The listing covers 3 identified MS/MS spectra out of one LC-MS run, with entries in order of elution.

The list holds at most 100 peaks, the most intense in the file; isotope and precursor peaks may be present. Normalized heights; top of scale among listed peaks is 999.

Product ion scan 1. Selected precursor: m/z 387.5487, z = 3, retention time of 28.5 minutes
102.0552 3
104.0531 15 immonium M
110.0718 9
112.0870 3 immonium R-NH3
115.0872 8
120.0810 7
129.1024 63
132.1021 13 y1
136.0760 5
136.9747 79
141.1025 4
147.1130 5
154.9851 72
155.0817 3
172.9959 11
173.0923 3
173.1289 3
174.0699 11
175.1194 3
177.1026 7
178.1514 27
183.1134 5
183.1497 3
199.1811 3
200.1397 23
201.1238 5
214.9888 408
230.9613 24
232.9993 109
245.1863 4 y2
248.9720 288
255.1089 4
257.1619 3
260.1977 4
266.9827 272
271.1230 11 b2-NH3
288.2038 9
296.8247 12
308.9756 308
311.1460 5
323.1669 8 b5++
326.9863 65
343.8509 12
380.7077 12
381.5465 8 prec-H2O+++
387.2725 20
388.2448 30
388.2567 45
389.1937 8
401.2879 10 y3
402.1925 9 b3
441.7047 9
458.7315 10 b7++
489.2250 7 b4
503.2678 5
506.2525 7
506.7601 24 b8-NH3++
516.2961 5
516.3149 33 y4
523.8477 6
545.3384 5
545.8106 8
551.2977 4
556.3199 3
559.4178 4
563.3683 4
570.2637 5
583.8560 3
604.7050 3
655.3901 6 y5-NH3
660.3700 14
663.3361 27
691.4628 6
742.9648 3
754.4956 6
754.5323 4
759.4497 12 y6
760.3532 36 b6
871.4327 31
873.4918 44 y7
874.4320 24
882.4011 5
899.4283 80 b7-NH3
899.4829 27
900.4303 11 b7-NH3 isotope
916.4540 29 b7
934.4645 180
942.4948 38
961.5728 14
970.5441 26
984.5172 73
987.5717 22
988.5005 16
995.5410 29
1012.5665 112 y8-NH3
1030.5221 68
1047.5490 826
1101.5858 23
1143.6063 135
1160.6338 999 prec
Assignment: MRNSRDRLL
Reliability: probable
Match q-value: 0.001; From protein: RPA-interacting protein (RPAIN, Q86UA6); Location: 33-41; Species: Homo sapiens; Measured neutral mass: 1159.624 Da

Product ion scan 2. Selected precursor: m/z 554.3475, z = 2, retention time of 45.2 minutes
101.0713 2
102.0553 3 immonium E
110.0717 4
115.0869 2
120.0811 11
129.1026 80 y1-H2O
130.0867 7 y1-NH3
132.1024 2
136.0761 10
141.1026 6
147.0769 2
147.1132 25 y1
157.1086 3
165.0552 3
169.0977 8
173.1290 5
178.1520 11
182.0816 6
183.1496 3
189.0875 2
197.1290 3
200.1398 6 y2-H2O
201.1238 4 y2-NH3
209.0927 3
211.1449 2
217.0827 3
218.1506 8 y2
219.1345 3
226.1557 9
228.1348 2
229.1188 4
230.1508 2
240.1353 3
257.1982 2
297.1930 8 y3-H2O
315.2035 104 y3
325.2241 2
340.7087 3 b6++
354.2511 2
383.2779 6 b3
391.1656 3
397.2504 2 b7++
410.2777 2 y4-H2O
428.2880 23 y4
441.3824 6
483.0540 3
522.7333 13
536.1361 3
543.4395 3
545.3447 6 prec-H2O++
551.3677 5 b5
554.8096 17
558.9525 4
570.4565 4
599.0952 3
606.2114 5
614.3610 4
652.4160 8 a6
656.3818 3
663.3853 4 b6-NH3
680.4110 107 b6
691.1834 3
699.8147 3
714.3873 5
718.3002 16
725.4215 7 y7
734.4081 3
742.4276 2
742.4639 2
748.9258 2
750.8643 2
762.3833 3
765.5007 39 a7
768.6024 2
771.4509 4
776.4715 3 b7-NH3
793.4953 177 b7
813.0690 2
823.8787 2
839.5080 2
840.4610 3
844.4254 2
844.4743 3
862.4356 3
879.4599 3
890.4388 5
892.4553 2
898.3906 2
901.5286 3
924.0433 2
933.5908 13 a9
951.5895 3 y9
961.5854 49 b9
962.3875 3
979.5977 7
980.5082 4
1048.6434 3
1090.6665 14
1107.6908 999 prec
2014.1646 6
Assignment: RLLPAELPAK
Reliability: probable
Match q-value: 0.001; From protein: DNA-dependent protein kinase catalytic subunit (PRKDC, P78527); Location: 2899-2908; Species: Homo sapiens; Measured neutral mass: 1106.680 Da

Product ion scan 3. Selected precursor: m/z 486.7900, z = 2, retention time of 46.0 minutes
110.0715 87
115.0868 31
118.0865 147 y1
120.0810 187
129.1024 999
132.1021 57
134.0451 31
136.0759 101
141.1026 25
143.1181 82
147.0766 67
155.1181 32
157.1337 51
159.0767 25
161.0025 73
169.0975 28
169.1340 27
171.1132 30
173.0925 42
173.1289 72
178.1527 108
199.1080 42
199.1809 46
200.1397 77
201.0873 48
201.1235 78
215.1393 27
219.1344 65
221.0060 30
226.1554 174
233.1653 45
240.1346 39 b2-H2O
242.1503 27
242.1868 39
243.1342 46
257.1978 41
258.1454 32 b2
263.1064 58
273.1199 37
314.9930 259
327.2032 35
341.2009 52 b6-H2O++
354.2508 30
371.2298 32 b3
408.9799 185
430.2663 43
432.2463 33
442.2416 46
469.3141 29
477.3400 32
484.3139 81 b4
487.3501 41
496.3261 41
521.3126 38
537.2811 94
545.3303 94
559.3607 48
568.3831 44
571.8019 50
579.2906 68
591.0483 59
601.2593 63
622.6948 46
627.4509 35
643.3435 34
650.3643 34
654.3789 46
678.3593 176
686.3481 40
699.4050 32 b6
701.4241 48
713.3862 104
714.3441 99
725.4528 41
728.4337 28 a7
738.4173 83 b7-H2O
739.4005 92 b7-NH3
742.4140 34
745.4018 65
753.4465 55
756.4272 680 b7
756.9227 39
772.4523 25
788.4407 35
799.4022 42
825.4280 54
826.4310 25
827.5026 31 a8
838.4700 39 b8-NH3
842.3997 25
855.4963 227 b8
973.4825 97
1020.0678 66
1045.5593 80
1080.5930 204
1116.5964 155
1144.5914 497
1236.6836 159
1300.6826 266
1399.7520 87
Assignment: KEIITNGVV
Reliability: secure
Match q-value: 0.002; From protein: KH homology domain-containing protein 4 (KHDC4, Q7Z7F0); Location: 179-187; Species: Homo sapiens; Measured neutral mass: 971.565 Da

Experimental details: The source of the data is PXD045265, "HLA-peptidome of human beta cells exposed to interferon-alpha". Sample organism: Homo sapiens. Recorded for this sample: strain: ECN90 beta-cell line; material: pancreatic beta cells; treatment: interferon-alpha; fraction: odd HPLC fractions pool. Which protease was used? None; the peptides were measured undigested. Note that the instrument was Q Exactive HF.